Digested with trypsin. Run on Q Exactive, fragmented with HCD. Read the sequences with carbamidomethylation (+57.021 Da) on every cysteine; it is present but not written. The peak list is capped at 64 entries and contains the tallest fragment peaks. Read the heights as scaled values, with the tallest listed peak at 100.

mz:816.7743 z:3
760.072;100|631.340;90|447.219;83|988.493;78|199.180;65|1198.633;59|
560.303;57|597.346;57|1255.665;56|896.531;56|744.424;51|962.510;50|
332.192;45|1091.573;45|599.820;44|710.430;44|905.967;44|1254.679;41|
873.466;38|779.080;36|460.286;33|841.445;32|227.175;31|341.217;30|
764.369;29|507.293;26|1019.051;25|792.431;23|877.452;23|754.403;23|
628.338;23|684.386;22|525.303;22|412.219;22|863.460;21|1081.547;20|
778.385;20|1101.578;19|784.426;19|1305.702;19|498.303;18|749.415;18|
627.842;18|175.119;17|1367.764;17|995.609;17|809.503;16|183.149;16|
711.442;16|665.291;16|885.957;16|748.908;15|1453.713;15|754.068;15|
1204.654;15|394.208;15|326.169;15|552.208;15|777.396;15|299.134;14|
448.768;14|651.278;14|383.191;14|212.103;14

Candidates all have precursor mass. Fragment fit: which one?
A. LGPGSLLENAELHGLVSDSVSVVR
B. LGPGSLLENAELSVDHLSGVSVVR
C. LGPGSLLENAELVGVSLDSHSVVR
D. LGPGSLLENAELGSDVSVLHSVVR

D. Matched b and y ion counts: 15 for A, 16 for B, 16 for C and 22 for D.

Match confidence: 0.99
Marked peaks:
175.12,y1
212.10,int. GPG
299.13,int. GPGS
394.21,b5-H2O
412.22,b5
448.77,y8(2+)
460.29,y4
498.30,y9(2+)
507.29,b6-H2O
525.30,b6
597.35,y5
627.84,y12(2+)
628.34,y12(2+)+i
684.39,y13(2+)
710.43,y6
748.91,y14(2+)
749.42,b8-H2O
760.07,y22(3+)
779.08,y23(3+)
784.43,y15(2+)
809.50,y7
841.45,y16(2+)
863.46,b9-H2O
896.53,y8
905.97,y17(2+)
962.51,y18(2+)
1019.05,y19(2+)
1081.55,b11
1254.68,y12
1367.76,y13
1453.71,b15